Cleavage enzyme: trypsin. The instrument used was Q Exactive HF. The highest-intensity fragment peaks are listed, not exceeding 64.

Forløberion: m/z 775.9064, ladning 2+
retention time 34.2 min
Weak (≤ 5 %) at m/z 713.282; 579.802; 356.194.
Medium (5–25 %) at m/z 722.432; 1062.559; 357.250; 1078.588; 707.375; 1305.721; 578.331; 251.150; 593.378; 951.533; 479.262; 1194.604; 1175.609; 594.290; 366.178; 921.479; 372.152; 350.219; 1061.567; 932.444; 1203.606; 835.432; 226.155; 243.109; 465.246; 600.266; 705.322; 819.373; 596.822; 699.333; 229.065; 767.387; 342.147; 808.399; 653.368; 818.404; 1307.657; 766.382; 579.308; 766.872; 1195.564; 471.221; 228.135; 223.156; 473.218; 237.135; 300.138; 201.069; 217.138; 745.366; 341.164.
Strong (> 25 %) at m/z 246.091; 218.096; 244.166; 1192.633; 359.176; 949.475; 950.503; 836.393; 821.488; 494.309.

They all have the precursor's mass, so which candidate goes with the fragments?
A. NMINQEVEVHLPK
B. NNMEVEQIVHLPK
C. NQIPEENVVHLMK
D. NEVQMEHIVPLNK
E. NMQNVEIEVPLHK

Candidate A: NMINQEVEVHLPK. The matched b and y ions number 13 for A, 5 for B, 2 for C, 1 for D and 6 for E.

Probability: 0.99
Peak labels: 218.096 is a(2); 223.156 is int(HL-28); 226.155 is y(2)-18; 228.135 is int(IN); 229.065 is b(2)-17; 237.135 is int(VH); 243.109 is int(NQ); 244.166 is y(2); 246.091 is b(2); 251.150 is int(HL); 341.164 is b(3)-18; 342.147 is b(3)-17; 350.219 is int(VHL); 356.194 is int(INQ); 357.250 is y(3); 359.176 is b(3); 366.178 is int(EVH); 372.152 is int(NQE); 465.246 is int(VEVH); 471.221 is int(NQEV); 473.218 is b(4); 479.262 is int(EVHL); 494.309 is y(4); 593.378 is y(5); 596.822 is y(10)^2; 653.368 is y(11)^2; 767.387 is precursor-17^2; 821.488 is y(7); 1061.567 is y(9)-17; 1078.588 is y(9); 1175.609 is y(10)-17; 1192.633 is y(10); 1305.721 is y(11)